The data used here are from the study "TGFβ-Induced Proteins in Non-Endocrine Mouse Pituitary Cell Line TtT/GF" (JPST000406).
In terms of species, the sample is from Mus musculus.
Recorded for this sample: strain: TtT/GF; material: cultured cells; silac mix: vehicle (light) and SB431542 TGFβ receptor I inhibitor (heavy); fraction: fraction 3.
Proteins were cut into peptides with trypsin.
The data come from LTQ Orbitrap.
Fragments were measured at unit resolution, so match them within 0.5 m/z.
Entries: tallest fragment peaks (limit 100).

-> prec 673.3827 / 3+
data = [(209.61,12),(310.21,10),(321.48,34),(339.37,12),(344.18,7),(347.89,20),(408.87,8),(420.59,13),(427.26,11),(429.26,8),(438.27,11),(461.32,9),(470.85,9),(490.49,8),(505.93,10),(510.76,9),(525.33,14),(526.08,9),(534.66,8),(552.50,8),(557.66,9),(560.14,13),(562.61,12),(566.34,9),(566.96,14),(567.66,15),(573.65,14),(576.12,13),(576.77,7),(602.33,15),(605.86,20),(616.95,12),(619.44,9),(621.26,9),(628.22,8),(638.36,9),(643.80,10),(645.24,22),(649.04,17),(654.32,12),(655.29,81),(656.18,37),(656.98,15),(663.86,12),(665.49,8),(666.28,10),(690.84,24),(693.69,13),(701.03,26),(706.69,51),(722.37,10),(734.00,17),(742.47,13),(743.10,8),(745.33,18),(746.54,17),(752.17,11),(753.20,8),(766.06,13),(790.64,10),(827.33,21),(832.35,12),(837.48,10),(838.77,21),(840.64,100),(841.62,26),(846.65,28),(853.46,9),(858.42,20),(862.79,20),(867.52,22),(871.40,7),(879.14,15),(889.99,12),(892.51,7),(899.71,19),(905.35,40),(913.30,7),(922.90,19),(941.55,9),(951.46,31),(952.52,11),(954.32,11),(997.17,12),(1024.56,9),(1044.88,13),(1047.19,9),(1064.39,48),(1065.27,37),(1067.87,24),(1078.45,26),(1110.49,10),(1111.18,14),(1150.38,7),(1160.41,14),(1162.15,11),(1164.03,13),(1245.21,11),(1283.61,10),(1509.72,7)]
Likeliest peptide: LQNGLQALLISDLSNVEGK[+6.0201] - near certain, 99%
Elemental formula: C81[13C]6H150N24O30
Calculated monoisotopic mass: 2017.1151 Da
Bond coverage: 8 of 18
Taxon: Mus musculus
Observed mass: 2017.126 Da
Peak assignments:
339.37 → y3
438.27 → y4
534.66 → y10 2+
552.50 → y5
576.77 → b11 2+
654.32 → b6
734.00 → b14 2+
832.35 → y16 2+
840.64 → b16 2+
867.52 → y8
905.35 → b17 2+
951.46 → b9
952.52 → b9 M+1